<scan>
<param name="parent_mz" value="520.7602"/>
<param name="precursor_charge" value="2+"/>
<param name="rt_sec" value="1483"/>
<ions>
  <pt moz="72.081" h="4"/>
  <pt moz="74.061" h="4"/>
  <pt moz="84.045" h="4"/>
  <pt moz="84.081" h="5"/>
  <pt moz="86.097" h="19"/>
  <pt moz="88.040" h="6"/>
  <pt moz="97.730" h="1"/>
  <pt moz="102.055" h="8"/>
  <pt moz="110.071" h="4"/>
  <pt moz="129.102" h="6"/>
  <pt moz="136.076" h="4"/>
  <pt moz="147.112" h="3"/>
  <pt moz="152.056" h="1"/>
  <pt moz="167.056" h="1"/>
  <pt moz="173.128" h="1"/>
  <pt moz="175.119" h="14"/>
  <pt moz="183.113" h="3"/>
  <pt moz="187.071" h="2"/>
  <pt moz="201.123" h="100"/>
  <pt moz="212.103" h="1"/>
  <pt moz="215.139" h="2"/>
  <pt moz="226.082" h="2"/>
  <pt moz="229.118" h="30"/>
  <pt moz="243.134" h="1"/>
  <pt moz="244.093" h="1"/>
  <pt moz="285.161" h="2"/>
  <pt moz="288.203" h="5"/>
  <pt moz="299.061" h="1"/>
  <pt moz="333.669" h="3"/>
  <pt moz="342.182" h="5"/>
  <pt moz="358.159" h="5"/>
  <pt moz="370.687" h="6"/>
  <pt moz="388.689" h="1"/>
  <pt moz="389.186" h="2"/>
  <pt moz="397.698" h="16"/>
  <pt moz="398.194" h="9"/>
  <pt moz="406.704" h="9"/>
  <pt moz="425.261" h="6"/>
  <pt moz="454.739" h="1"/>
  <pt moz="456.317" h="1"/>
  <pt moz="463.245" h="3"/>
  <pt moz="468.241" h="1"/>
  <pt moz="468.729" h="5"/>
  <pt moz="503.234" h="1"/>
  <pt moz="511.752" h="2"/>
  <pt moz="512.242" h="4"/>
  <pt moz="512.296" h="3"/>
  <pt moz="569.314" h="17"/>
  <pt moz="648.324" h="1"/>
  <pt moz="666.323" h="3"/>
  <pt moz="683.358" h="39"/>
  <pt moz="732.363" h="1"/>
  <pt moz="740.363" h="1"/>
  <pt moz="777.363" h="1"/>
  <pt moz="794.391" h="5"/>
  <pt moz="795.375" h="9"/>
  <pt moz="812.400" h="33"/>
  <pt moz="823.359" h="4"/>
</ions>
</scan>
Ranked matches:
#1 DLENGSHIR: 0.99
Mods: none | Elemental formula: C42H69N15O16 | Error: +1.1 ppm | Matched intensity: 84% | Bond coverage: 8 of 8 | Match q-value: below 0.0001
Annotated peaks: 84.045 -> imm. E-H2O | 86.097 -> imm. L/I | 88.040 -> a1 | 102.055 -> imm. E | 110.071 -> imm. H | 175.119 -> y1 | 201.123 -> a2 | 215.139 -> int. LE-CO | 226.082 -> int. EN-H2O | 229.118 -> b2 | 243.134 -> int. LE | 244.093 -> int. EN | 285.161 -> y5++ | 288.203 -> y2 | 333.669 -> y6-NH3++ | 342.182 -> y6++ | 358.159 -> b3 | 397.698 -> y7-H2O++ | 398.194 -> y7-NH3++ | 406.704 -> y7++ | 425.261 -> y3 | 463.245 -> y8++ | 511.752 -> parent-H2O++ | 512.242 -> parent-NH3++ | 512.296 -> y4 | 569.314 -> y5 | 683.358 -> y6 | 794.391 -> y7-H2O | 795.375 -> y7-NH3 | 812.400 -> y7

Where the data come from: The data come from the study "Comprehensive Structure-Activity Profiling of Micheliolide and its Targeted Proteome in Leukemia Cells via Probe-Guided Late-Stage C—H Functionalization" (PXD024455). This sample is of Homo sapiens origin. Sample details: strain: M9-ENL1; material: cell lysate; extract: neutravidin pull-down with biotinylated micheliolide probe. Digest: trypsin. Instrument = Q Exactive Plus; fragmentation = HCD.